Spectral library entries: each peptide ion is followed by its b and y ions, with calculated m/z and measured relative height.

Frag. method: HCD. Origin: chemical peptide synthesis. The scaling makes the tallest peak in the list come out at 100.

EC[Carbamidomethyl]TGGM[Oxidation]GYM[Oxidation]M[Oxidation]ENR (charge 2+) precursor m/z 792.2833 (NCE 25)
175.119 18 y1
289.162 27 y2
290.081 33 b2
391.128 13 b3
418.204 20 y3
448.150 6 b4
505.171 3 b5
540.201 15 y8 2+
565.240 35 y4
568.712 20 y9 2+
597.223 29 y10 2+
647.747 80 y11 2+
652.207 10 b6
712.275 58 y5
727.762 17 y12 2+
872.291 6 b8
875.339 23 y6
932.360 100 y7
1079.396 20 y8
1136.417 28 y9
1193.438 38 y10
1294.486 33 y11

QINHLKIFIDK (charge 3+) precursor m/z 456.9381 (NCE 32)
147.113 98 y1
242.150 9 b2
261.650 4 y4 2+
262.140 100 y2
318.192 4 y5 2+
375.224 44 y3
382.239 10 y6 2+
438.781 9 y7 2+
507.311 16 y8 2+
522.292 84 y4
564.332 25 y9 2+
606.336 14 b5
611.851 4 b10 2+
620.874 6 y10 2+
635.376 47 y5
763.471 28 y6
876.555 12 y7

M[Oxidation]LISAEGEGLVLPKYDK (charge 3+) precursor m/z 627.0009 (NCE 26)
147.113 4 y1
261.127 37 b2
262.140 2 y2
325.679 2 y5 2+
374.211 42 b3
382.221 3 y6 2+
425.203 4 y3
431.755 4 y7 2+
461.243 3 b4
488.297 2 y8 2+
516.808 5 y9 2+
553.298 1 y4
581.329 3 y10 2+
609.840 11 y11 2+
650.351 41 y5
661.323 2 b6
674.361 15 y12 2+
709.880 21 y13 2+
718.344 1 b7
753.396 100 y14 2+
763.435 24 y6
809.938 74 y15 2+
862.503 19 y7
866.480 8 y16 2+
904.408 8 b9
975.587 3 y8
1017.492 4 b10
1032.609 10 y9
1116.561 2 b11
1161.651 1 y10
1218.673 5 y11
1347.715 1 y12

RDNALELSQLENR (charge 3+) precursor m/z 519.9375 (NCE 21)
175.119 4 y1
266.148 2 y4 2+
285.653 7 b5 2+
289.162 12 y2
330.177 7 y5 2+
350.175 18 b6 2+
373.693 19 y6 2+
406.717 28 b7 2+
418.204 49 y3
430.235 14 y7 2+
450.233 25 b8 2+
457.215 24 b4
494.757 2 y8 2+
514.262 47 b9 2+
531.289 54 y4
570.299 24 b5
570.804 17 b10 2+
659.347 40 y5
699.342 100 b6
701.352 2 y12 2+
746.379 57 y6
812.426 36 b7
859.463 14 y7
899.458 7 b8
988.506 7 y8
1027.517 13 b9

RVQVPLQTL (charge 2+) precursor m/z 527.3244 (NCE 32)
132.102 15 y1
233.150 41 y2
242.156 4 b4 2+
256.177 1 b2
290.682 25 b5 2+
347.224 3 b6 2+
361.208 3 y3
384.235 12 b3
411.253 1 b7 2+
461.777 6 b8 2+
483.304 100 b4
571.345 7 y5
580.357 2 b5
693.441 72 b6
821.499 64 b7
922.547 5 b8